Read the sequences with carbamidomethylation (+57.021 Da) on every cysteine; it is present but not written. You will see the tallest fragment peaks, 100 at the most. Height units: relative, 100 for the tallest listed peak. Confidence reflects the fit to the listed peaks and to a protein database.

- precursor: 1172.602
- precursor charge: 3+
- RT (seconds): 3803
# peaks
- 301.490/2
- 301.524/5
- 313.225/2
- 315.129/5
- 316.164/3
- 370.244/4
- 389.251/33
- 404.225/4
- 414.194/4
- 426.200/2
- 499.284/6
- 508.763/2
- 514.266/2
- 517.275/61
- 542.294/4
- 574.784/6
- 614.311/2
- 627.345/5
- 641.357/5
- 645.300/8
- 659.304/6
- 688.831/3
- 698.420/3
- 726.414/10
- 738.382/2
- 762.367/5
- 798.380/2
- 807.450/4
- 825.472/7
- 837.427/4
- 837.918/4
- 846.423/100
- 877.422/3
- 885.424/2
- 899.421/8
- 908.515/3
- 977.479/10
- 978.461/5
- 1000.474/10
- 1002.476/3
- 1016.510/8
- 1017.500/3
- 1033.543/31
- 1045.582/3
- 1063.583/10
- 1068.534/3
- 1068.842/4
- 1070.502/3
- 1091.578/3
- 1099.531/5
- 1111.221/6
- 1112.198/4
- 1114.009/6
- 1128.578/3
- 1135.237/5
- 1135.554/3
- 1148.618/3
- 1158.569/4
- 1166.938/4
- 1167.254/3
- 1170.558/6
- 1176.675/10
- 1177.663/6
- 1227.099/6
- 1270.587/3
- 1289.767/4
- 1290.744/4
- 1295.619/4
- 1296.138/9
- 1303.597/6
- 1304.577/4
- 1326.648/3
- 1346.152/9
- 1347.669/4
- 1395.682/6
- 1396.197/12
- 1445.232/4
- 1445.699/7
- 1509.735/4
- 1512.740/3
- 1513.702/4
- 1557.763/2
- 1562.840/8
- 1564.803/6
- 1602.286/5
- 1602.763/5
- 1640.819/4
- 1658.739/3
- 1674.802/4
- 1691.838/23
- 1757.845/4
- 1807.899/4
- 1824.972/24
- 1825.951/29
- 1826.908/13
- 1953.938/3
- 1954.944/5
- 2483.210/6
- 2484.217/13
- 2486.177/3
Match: IAKGEQVVTHLLSADFDPAFVEDPERFDITR
Estimated probability: 99%
Could also be: none found
Modified residues: none
Monoisotopic mass: 3514.7732 Da
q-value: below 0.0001
Source protein: Putative cytochrome P450 (cyp7863, Q70AS3)
Species: Streptomyces peucetius
Observed mass: 3514.784 Da
Order taken from the database: I1-A2, A14-D15, F16-D17, P18-A19, V21-E22, P24-E25, R26-D28, I29-R31
Fragment annotation: [(313.225, "b3"), (315.129, "internal-GEQ"), (316.164, "internal-PAF"), (370.244, "b4"), (389.251, "y3"), (404.225, "y6++"), (414.194, "internal-GEQV"), (499.284, "b5"), (508.763, "y8-NH3++"), (517.275, "y8++"), (574.784, "y9++"), (627.345, "b6"), (645.300, "internal-PERFD"), (659.304, "internal-PAFVED"), (688.831, "y11++"), (698.420, "a7"), (726.414, "b7"), (762.367, "y12++"), (807.450, "y6"), (825.472, "b8"), (837.427, "y14-H2O++"), (837.918, "y14-NH3++"), (846.423, "y14++"), (908.515, "b9-H2O"), (977.479, "y16++"), (1016.510, "y8-NH3"), (1033.543, "y8"), (1045.582, "b10-H2O"), (1063.583, "b10"), (1070.502, "y18++"), (1111.221, "y29+++"), (1114.009, "y19++"), (1166.938, "p-NH3+++"), (1170.558, "y20++"), (1176.675, "b11"), (1227.099, "y21++"), (1289.767, "b12"), (1295.619, "y22++"), (1346.152, "y23++"), (1395.682, "y24++"), (1445.232, "y25++"), (1562.840, "b15"), (1602.286, "y28++"), (1674.802, "y14-NH3"), (1691.838, "y14"), (1807.899, "b17-NH3"), (1824.972, "b17"), (1953.938, "y16"), (1954.944, "y16 13C"), (2483.210, "b23"), (2484.217, "b23 13C")]

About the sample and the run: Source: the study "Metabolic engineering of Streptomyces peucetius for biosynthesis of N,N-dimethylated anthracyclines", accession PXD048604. The specimen is from Streptomyces peucetius subsp. caesius. Digestion protease: trypsin. Instrument = Q Exactive HF; fragmentation = HCD.